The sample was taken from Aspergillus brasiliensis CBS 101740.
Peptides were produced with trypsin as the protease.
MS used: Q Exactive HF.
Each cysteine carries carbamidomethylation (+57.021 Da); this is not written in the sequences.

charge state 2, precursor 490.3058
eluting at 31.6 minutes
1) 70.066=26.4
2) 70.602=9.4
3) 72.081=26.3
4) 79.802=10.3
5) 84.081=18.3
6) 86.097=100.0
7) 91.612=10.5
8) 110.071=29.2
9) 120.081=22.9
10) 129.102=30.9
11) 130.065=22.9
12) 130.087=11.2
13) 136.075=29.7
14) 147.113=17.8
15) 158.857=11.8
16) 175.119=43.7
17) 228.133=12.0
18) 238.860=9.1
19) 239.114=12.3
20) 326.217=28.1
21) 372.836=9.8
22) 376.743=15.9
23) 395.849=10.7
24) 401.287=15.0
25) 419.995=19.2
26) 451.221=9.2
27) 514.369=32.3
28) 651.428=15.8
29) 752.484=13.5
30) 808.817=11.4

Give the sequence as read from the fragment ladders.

The neutral mass is 978.597 Da for the 2+ precursor at m/z 490.3058.

Take water plus a proton (19.018) as the start and read the y series from the C-terminus:
y1 175.119: +156.101 = R
y3 401.287: +226.168 = a gap consistent with L/I + L/I
y4 514.369: +113.082 = L/I
y5 651.428: +137.059 = H
y6 752.484: +101.056 = T
Last y ion to whole peptide (MH+): 227.12 = a gap consistent with A + R, or L/I + N, or Q + V

These singly charged ions give only part of the sequence: {227.12}THL{226.168}R. L = Leu or Ile.

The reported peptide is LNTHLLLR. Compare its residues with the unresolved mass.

The gap of 227.12 is LN, calculated 227.127.
The gap of 226.168 is LL, calculated 226.168.
Whole peptide: calculated 978.597 Da, measured 978.597.

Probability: 99%
Ion assignments:
imm(L/I): 86.097
imm(H): 110.071
y1: 175.119
b2: 228.133
int(TH): 239.114
y5++: 326.217
y6++: 376.743
y3: 401.287
y4: 514.369
y5: 651.428
y6: 752.484